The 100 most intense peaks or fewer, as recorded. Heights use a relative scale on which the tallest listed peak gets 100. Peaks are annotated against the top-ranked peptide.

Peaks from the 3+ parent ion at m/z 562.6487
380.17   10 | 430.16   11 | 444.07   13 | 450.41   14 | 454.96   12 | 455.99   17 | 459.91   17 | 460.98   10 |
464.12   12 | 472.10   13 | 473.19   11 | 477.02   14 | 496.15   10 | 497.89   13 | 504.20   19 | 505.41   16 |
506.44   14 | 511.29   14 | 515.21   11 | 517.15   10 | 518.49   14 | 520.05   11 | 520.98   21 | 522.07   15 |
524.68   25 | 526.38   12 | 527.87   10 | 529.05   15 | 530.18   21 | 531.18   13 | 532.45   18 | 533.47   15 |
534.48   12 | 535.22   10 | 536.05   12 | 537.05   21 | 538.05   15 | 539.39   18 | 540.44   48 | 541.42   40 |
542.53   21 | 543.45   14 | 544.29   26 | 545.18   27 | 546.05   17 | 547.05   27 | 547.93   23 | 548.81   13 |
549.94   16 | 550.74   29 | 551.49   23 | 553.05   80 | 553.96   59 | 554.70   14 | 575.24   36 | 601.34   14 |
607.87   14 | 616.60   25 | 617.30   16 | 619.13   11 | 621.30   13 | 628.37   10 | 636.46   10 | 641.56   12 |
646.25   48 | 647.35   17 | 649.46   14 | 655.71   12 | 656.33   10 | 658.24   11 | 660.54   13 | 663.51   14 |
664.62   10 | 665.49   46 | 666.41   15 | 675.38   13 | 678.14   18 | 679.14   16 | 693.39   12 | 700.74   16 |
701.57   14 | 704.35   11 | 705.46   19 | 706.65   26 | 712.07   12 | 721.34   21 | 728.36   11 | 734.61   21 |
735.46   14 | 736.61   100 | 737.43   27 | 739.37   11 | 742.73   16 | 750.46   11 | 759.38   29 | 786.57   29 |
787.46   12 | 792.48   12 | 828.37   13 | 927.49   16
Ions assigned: b_5 at 472.10 | y_4 at 504.20 | b_10 2+ at 520.98 | y_5 at 575.24 | y_6 at 646.25 | y_6 M+1 at 647.35 | y_12 2+ at 665.49 | y_14 2+ at 736.61 | y_7 at 759.38 | b_8 at 828.37 | b_9 at 927.49
Candidate: LTAADEKVVLAAEEVK
Est. probability: 99%
Error: -0.3 ppm
Intensity explained: 19%
Bonds covered: 8 of 15
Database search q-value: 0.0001
Taxon: Mus musculus
Precursor neutral mass: 1684.924 Da
Order taken from the database: L1-T2, E6-V8, E13-K16

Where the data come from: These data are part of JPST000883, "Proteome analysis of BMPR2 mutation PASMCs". The biological material was derived from Mus musculus. Sample details: material: pulmonary artery smooth muscle cells; treatment: hypoxia. The protein sample was treated with trypsin for digestion. The data come from Orbitrap Fusion ETD. Fragment tolerance: 0.5 m/z.